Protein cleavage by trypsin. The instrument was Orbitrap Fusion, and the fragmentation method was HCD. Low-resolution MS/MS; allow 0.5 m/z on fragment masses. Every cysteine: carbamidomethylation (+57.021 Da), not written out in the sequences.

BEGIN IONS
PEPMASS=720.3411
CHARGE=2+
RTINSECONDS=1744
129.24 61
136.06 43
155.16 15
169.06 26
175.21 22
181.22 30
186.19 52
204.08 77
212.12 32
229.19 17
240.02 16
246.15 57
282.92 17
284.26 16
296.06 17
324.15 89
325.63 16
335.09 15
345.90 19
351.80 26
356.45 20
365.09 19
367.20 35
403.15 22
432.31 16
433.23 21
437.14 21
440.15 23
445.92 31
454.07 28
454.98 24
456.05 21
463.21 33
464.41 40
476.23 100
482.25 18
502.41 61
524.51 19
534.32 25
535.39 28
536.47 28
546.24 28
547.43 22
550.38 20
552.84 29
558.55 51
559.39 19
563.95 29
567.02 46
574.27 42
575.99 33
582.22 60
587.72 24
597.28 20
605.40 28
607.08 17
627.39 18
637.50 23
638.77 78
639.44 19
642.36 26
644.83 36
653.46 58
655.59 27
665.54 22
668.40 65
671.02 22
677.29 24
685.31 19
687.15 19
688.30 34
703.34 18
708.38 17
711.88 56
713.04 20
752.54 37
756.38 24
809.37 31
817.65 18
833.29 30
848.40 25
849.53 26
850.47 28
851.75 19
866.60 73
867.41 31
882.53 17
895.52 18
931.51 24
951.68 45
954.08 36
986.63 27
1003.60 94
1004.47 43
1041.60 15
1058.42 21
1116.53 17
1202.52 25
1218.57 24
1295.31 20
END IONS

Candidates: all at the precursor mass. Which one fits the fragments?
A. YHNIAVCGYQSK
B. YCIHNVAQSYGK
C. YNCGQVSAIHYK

B; YCIHNVAQSYGK.

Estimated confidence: confident, 99%
Fragment ions: y1-H2O+ 129.24, y2-H2O+ 186.19, y2+ 204.08, a2+ 296.06, b2+ 324.15, y3+ 367.20, b3+ 437.14, y9++ 502.41, a4+ 546.24, b4+ 574.27, y5+ 582.22, y11++ 638.77, y6+ 653.46, b5+ 688.30, y7+ 752.54, y8+ 866.60, y8+ isotope 867.41, b8+ 986.63, y9+ 1003.60, y9+ isotope 1004.47, y10+ 1116.53, b10-H2O+ 1218.57